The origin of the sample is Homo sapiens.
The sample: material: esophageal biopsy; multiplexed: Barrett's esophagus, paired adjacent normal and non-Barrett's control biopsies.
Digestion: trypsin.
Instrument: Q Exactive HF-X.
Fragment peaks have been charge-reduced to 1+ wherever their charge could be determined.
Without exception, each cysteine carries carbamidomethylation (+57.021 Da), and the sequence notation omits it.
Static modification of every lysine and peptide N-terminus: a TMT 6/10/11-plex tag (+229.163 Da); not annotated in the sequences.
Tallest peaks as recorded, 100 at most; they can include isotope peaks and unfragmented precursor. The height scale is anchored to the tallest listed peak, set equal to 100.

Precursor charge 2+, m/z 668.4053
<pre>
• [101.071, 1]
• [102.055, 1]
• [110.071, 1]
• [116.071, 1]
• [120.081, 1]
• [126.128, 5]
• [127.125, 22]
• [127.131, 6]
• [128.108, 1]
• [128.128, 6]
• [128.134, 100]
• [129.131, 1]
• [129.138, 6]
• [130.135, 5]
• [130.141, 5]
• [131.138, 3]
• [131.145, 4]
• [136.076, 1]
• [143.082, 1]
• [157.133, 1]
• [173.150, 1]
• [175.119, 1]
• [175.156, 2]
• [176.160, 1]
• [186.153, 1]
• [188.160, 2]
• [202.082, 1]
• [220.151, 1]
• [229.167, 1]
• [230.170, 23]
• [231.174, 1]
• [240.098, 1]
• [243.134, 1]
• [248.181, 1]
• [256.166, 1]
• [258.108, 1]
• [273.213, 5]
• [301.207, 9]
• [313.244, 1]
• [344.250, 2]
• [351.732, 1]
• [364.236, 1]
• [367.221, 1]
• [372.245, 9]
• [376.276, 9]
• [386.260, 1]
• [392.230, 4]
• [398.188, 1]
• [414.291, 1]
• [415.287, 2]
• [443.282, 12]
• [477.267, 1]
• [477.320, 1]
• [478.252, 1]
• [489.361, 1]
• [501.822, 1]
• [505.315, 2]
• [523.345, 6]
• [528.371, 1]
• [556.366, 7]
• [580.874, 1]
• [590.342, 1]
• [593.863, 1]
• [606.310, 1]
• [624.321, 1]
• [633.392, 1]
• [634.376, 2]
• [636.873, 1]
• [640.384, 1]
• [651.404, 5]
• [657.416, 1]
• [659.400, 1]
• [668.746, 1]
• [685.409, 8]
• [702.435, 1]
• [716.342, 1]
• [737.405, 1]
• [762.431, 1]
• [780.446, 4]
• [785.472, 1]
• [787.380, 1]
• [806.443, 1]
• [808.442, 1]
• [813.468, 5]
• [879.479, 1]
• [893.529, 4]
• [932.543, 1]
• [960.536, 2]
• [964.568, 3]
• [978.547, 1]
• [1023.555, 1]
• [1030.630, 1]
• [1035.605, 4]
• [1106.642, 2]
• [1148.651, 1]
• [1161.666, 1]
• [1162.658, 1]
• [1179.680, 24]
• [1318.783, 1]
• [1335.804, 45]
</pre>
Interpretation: AAALEQFK
Estimated confidence: 99%
Mods: only the fixed ones; Elemental formula: C56[13C]8H104N12[15N]2O16; Cleavages seen: 7 of 7; Precursor neutral mass: 1334.796 Da; Residues the ladder does not order: none
Peak annotations:
* 128.134 = reporter ion
* 1335.804 = parent
* 230.170 = intact tag
* 127.125 = reporter ion
* 443.282 = b_3
* 301.207 = b_1
* 372.245 = b_2
* 376.276 = y_1
* 685.409 = b_5
* 556.366 = b_4
* 129.138 = reporter ion
* 523.345 = y_2
* 128.128 = reporter ion
* 127.131 = reporter ion
* 126.128 = reporter ion
* 130.141 = reporter ion
* 130.135 = reporter ion
* 651.404 = y_3
* 813.468 = b_6
* 273.213 = a_1
* 780.446 = y_4
* 131.145 = reporter ion
* 1035.605 = y_7
* 893.529 = y_5
* 131.138 = reporter ion
* 964.568 = y_6
* 344.250 = a_2
* 960.536 = b_7
* 415.287 = a_3
* 634.376 = y_3-17
* 528.371 = a_4
* 785.472 = a_6
* 657.416 = a_5
* 231.174 = intact tag isotope
* 120.081 = imm F
* 101.071 = imm Q
* 932.543 = a_7
* 659.400 = parent-18^2+
* 258.108 = int(EQ)
* 762.431 = y_4-18
* 129.131 = reporter ion
* 243.134 = int(LE)
* 240.098 = int(EQ-18)
* 143.082 = int(AA)
* 633.392 = y_3-18
* 256.166 = int(AAL)
* 102.055 = imm E